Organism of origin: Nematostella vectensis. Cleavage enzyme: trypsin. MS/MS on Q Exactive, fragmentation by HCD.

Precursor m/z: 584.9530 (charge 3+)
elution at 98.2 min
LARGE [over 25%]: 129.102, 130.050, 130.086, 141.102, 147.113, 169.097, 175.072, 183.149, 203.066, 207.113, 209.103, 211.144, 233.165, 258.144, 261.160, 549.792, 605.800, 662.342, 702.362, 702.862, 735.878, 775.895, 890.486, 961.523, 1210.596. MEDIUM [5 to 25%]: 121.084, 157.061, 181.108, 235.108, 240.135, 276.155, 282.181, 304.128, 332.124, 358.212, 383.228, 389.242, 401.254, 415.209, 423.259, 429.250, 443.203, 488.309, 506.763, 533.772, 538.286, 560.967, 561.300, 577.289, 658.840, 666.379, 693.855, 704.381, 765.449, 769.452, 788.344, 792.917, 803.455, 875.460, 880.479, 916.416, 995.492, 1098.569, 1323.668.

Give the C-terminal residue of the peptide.
Lysine, i.e. K.

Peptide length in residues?
16 residues.

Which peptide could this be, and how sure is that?
DSFSFAHASVTDVLEK
Confidence: 99%

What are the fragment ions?
129.102 → y(1)-18
130.086 → y(1)-17
147.113 → y(1)
175.072 → a(2)
203.066 → b(2)
258.144 → y(2)-18
276.155 → y(2)
332.124 → b(3)-18
389.242 → y(3)
443.203 → int(SFAH)
488.309 → y(4)
549.792 → y(10)^2+
658.840 → y(12)^2+
693.855 → y(13)-17^2+
702.362 → y(13)^2+
702.862 → y(13)^2+ M+1
704.381 → y(6)
775.895 → y(14)^2+
803.455 → y(7)
890.486 → y(8)
961.523 → y(9)
1098.569 → y(10)
Probable second peptide in the scan: APIFIGSADDVKDYLK/3 at m/z 584.65, with b(2) 169.097, b(3) 282.181, y(3) 423.259, b(4) 429.250, y(4) 538.286, y(5) 666.379, y(6) 765.449, y(7) 880.479, y(11) 1210.596